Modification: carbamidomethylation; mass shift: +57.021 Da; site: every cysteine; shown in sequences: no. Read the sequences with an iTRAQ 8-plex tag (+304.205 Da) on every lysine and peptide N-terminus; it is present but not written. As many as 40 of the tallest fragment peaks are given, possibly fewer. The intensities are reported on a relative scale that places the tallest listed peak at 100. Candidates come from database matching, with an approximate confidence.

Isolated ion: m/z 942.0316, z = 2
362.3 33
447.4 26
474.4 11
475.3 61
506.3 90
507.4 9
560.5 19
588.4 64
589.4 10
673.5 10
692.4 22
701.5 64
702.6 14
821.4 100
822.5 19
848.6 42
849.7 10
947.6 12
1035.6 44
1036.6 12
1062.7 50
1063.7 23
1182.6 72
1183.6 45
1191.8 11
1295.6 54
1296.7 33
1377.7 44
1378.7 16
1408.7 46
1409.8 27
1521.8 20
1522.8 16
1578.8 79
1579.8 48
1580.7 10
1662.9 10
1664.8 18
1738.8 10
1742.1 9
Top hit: GLLLFVDEADAFLR, almost certain
Molecular formula: C81[13C]7H139N20[15N]O24
Calculated mass: 1882.0507 Da
Mass error: -1.1 ppm
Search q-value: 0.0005
Peak labels: 362.3: b1; 447.4: a2; 475.3: b2; 506.3: y4; 507.4: y4 isotope; 560.5: a3; 588.4: b3; 589.4: b3 isotope; 673.5: a4; 692.4: y6; 701.5: b4; 702.6: b4 isotope; 821.4: y7; 822.5: y7 isotope; 848.6: b5; 849.7: b5 isotope; 947.6: b6; 1035.6: y9; 1036.6: y9 isotope; 1062.7: b7; 1063.7: b7 isotope; 1182.6: y10; 1183.6: y10 isotope; 1191.8: b8; 1295.6: y11; 1296.7: y11 isotope; 1377.7: b10; 1378.7: b10 isotope; 1408.7: y12; 1409.8: y12 isotope; 1521.8: y13; 1522.8: y13 isotope

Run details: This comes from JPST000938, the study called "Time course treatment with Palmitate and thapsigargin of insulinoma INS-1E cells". The sample comes from Rattus rattus. Sample conditions: material: INS-1E insulinoma cells; strain: INS-1E. The sample was digested using trypsin. Recorded with CID fragmentation (instrument: LTQ Orbitrap Velos). MS2 resolution: low (0.5 m/z tolerance).